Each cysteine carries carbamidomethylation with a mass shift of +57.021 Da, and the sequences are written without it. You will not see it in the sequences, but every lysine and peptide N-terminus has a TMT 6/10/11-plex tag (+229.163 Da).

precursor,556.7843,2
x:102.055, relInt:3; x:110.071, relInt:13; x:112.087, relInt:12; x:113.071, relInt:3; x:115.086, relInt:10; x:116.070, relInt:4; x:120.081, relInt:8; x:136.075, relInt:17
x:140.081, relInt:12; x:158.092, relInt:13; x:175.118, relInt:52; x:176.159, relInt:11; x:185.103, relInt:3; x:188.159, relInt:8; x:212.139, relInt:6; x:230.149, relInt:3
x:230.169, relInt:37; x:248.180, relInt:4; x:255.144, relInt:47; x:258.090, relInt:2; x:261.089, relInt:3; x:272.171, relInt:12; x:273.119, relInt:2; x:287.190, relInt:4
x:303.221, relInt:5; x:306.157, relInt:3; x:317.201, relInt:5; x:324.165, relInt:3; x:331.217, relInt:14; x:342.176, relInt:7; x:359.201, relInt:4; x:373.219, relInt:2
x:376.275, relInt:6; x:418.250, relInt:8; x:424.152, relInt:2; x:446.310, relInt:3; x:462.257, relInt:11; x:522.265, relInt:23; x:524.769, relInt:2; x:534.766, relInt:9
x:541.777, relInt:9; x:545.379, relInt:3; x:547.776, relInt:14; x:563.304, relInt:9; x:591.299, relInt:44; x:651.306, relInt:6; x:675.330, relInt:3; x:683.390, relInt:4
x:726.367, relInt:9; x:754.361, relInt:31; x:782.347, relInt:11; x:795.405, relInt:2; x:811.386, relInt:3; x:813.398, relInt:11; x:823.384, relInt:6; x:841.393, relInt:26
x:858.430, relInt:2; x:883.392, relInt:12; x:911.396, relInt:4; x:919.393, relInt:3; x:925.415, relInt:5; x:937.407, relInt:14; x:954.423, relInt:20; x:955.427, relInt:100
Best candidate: TMEYSPR
Probability: 0.99
Chemical formula: C45[13C]4H78N11[15N]O15S
Precursor mass error: +0.5 ppm
Measured neutral mass: 1111.554 Da
Stretches of unproven order: none
Interpreted peaks:
  175.12 y1
  255.14 y2-NH3
  591.30 b3
  230.17 cleaved tag
  754.36 b4
  841.39 b5
  522.27 y4
  136.08 Y immonium
  547.78 prec-H2O 2+
  331.22 b1
  158.09 y1-NH3
  272.17 y2
  112.09 R-NH3 immonium
  462.26 b2
  782.35 y6
  813.40 a5
  563.30 a3
  726.37 a4
  342.18 y3-NH3
  823.38 b5-H2O
  651.31 y5
  303.22 a1
  359.20 y3
  261.09 internal ME
  102.06 E immonium
  424.15 internal MEY

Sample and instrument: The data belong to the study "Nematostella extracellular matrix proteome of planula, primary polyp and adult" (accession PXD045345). Sample species: Nematostella vectensis. Recorded for this sample: material: decellularized mesoglea (extracellular matrix). Digested with trypsin. The measurements were made on Q Exactive.